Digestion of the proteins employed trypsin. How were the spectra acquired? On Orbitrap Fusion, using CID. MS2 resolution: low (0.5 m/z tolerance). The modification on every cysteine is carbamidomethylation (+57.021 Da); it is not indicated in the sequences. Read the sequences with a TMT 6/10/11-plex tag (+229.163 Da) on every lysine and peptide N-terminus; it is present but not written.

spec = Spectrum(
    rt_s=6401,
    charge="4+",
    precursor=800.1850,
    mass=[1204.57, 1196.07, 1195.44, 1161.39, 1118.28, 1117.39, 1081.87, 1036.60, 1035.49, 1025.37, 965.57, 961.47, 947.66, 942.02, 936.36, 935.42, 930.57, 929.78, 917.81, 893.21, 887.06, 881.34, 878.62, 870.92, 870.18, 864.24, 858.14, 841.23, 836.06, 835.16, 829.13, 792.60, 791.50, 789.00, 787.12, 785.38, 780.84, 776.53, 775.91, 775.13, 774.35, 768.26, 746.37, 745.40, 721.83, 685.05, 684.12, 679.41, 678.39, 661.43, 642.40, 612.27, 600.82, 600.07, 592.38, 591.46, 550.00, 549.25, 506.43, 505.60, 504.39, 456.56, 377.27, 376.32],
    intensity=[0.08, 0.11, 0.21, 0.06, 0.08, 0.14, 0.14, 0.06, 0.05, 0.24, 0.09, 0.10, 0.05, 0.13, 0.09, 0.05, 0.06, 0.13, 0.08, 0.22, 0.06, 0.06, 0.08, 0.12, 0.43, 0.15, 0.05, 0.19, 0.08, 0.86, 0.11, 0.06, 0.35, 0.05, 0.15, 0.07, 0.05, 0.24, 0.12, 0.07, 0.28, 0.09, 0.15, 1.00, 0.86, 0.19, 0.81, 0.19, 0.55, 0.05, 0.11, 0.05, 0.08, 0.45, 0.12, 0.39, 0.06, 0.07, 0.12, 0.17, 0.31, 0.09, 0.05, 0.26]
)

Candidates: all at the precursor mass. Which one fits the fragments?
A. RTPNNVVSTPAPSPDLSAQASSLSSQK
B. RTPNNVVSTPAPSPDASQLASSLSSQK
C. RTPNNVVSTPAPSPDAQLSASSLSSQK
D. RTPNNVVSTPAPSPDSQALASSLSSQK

Answer B: RTPNNVVSTPAPSPDASQLASSLSSQK. Matched b and y ions stand at 18 for A, 20 for B, 18 for C and 18 for D.

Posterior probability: 99%
Interpreted peaks:
y1+	376.32
y2+	504.39
y3+	591.46
y4+	678.39
y5+	791.50
y6+	878.62
y7+	965.57
y8+	1036.60
b6++	456.56
b9++	600.07
b11++	684.12
b16++	917.81
b17++	961.47
b18++	1025.37
b19++	1081.87
b20++	1117.39
y4-NH3+	661.43
y7-H2O+	947.66
y13++ or b13++	775.91
y1+ iso1	377.27
y3+ iso1	592.38
y4+ iso1	679.41
y5+ iso1	792.60